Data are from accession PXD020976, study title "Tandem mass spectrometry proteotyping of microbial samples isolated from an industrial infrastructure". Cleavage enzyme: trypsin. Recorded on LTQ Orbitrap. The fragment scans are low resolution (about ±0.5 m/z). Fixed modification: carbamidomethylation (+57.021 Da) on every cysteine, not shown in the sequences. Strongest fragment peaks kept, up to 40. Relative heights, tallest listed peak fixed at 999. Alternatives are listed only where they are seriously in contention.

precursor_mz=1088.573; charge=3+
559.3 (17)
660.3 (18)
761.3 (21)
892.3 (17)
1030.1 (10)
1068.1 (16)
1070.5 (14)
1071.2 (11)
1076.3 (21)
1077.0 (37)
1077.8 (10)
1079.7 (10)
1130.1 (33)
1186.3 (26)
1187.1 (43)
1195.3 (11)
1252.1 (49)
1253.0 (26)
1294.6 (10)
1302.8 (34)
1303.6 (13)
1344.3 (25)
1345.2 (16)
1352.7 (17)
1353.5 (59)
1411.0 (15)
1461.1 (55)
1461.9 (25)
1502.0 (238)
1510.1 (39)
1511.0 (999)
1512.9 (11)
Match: IIAGLPAAEANAKPDNWLAAAEAIMTTDTVPK (90%)
Chemical formula: C145H235N37O46S
Theoretical neutral mass: 3262.6908 Da
Share of listed intensity explained: 83%
Observed mass: 3262.697 Da
Residues the ladder does not order: I1-E22, D28-T29, P31-K32
Fragment ions: b30++ = 1511.0, b30-H2O++ or b30-NH3++ = 1502.0, b27++ = 1353.5, b29++ = 1461.1, b25++ = 1252.1, b24++ = 1187.1, y30-H2O++ = 1510.1, b26++ = 1302.8, b23++ = 1130.1, b27-H2O++ = 1344.3, y7 = 761.3, y10 = 1076.3